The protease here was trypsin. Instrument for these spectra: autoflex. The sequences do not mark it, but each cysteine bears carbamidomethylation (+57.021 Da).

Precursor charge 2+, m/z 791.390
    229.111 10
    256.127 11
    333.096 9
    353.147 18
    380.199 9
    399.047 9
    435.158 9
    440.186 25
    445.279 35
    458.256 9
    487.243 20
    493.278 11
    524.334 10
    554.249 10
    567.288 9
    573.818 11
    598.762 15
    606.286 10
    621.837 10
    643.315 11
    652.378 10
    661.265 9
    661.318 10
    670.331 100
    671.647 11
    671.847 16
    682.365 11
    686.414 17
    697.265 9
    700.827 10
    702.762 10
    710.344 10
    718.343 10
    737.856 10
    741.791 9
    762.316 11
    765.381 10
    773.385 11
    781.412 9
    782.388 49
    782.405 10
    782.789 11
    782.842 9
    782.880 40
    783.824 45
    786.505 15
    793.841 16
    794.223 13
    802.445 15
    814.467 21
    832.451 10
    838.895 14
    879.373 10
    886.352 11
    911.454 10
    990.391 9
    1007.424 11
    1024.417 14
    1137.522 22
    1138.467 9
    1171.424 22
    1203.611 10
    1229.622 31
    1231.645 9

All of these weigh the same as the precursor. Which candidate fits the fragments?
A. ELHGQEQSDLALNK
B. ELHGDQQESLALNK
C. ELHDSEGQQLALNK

Candidate C, ELHDSEGQQLALNK. Matches among the b and y ions: 7 for A, 7 for B and 9 for C.

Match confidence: 99%
Fragment assignments: 380.199: b3, 440.186: b8-NH3++, 445.279: y4, 661.318: b12++, 670.331: y12++, 686.414: y6, 718.343: b13++, 782.388: p-H2O++, 782.880: p-NH3++, 814.467: y7, 1007.424: b9-NH3, 1024.417: b9, 1137.522: b10